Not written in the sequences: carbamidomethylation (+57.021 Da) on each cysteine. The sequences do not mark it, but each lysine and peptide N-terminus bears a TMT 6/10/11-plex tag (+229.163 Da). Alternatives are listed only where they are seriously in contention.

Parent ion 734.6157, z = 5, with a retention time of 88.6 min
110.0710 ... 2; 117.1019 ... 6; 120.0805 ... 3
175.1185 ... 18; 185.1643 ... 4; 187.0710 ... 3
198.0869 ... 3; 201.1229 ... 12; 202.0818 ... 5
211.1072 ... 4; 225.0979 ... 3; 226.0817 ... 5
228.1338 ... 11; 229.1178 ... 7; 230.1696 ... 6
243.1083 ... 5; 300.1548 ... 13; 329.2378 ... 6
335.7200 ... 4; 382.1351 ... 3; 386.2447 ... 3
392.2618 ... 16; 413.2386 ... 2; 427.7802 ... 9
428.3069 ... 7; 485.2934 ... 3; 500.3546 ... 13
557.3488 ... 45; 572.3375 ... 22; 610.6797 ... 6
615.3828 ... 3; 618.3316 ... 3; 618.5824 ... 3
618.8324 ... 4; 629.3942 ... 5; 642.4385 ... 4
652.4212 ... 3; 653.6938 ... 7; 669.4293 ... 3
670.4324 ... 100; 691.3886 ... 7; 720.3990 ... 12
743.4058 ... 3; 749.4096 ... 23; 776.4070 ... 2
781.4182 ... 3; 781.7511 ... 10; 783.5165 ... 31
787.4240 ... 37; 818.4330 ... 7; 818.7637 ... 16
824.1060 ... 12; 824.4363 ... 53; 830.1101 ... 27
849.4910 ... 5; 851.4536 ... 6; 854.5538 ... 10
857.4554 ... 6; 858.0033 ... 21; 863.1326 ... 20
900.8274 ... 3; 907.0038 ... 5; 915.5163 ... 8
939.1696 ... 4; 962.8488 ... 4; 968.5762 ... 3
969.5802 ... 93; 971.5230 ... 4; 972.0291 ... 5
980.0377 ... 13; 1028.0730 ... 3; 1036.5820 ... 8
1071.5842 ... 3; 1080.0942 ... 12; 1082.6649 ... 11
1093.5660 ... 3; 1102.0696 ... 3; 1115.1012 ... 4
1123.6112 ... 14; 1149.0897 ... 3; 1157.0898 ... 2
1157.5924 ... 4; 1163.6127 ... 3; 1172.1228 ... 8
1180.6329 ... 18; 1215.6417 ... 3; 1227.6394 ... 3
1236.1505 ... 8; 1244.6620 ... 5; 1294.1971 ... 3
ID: VVELLADIVQNSSLEDSQIEKERDVILR
How sure: secure, 99%
Alternative assignments: none close
Mods: only the fixed ones; Molecular formula: C154[13C]8H276N40[15N]2O53; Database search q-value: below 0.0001; Protein match: Cytochrome b-c1 complex subunit 1, mitochondrial (Uqcrc1, Q9CZ13); Protein positions: 143-170; Order not fixed by the main ion series: S17-E20, K21-E22, V25-L27
Peak labels: b4 (670.43), b7 (969.58), b3 (557.35), y18^3 (787.42), b5 (783.52), y19^3 (830.11), y17^3 (749.41), y12^3 (572.34), y12^2 (858.00), y20^3 (863.13), y18^2 (1180.63), y1 (175.12), y17^2 (1123.61), LAD internal (300.15), y4 (500.35), y14^2 (980.04), y16^2 (1080.09), SL internal (201.12), y16^3 (720.40), VQ internal (228.13), b8 (1082.66), b6 (854.55), y13^2 (915.52), y18-17^2 (1172.12), y15^2 (1036.58), y19-17^2 (1236.15), b2 (428.31), y14^3 (653.69), y15^3 (691.39), VE internal (229.12), cleaved tag (230.17), y13^3 (610.68), b1 (329.24), QN internal (243.11), y12-17^2 (849.49), y14-17^2 M+1 (972.03), y13-17^2 (907.00), y19^2 (1244.66), y8^2 (629.39), NS internal (202.08), y22^3 (939.17), a4 (642.44), VE-18 internal (211.11), y17-17^2 (1115.10), y14-17^2 (971.52), y23^3 (962.85), AD internal (187.07), y16-17^2 (1071.58), y21^3 (900.83), y6^2 (386.24), y5 (615.38), y20^2 (1294.20), b4-18 (652.42), y15-17^2 (1028.07), LLAD internal (413.24)

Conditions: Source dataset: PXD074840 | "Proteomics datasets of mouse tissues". Material from Mus musculus was analysed. Recorded for this sample: strain: C57BL/6N; sex: male and female mixed in TMT set. Protease used: trypsin. Data were collected with HCD fragmentation on Orbitrap Exploris 240.